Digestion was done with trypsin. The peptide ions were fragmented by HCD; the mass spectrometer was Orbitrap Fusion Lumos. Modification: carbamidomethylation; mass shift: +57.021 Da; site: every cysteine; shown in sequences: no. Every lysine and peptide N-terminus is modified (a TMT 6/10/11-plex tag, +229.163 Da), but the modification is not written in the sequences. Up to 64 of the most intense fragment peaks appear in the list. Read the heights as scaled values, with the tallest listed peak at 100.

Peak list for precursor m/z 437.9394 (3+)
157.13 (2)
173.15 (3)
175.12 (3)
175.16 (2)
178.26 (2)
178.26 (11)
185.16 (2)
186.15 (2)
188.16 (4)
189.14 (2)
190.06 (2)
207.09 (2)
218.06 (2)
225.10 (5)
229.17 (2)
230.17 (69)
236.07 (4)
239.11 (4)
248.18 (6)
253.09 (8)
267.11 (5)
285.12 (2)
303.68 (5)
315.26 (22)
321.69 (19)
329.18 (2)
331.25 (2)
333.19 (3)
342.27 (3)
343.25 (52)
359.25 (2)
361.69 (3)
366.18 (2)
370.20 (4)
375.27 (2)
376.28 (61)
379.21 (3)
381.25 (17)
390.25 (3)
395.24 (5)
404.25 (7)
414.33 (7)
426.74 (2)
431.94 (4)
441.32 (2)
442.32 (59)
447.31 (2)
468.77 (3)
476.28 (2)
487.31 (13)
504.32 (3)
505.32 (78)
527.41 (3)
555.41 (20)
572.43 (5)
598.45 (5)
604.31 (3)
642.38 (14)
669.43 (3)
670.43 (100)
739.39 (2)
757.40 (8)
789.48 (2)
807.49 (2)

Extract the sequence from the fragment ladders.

The precursor ion (m/z 437.9394, charge 3+) has a neutral mass of 1310.796 Da.

Reading from the C-terminal end, the y series starts at water plus a proton (19.018):
y1 376.28: +357.26 = K(+229.16)
y2 505.32: +129.04 = E
y3 642.38: +137.06 = H
y4 757.40: +115.02 = D
Interval from the last y ion to the full peptide (MH+): 554.40 = an unresolved gap

b ladder, starting at 1.007 for a proton, read from the N-terminus:
b1 343.25: +342.24 = L/I with the terminal +229.16
b2 442.32: +99.07 = V
b3 555.41: +113.09 = L/I
b4 670.43: +115.02 = D
b5 807.49: +137.06 = H
Gap from the last b ion to MH+ - H2O: 486.30 = a gap that could be E + K(+229.16)

Peptide: IVLDHEK | calculated mass: 1310.796 Da. Telling L from I takes more than these masses.

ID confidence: almost certain
Annotated peaks: 225.10 DH-28 internal, 230.17 intact tag, 239.11 HE-28 internal, 253.09 DH internal, 267.11 HE internal, 315.26 a1, 321.69 y3^2, 343.25 b1, 359.25 y1-17, 366.18 LDH internal, 370.20 y4-18^2, 376.28 y1, 379.21 y4^2, 395.24 b5-18^2, 404.25 b5^2, 414.33 a2, 426.74 y5-18^2, 431.94 prec-18^3, 442.32 b2, 468.77 b6^2, 476.28 y6-18^2, 487.31 y2-18, 505.32 y2, 527.41 a3, 555.41 b3, 642.38 y3, 670.43 b4, 739.39 y4-18, 757.40 y4, 789.48 b5-18, 807.49 b5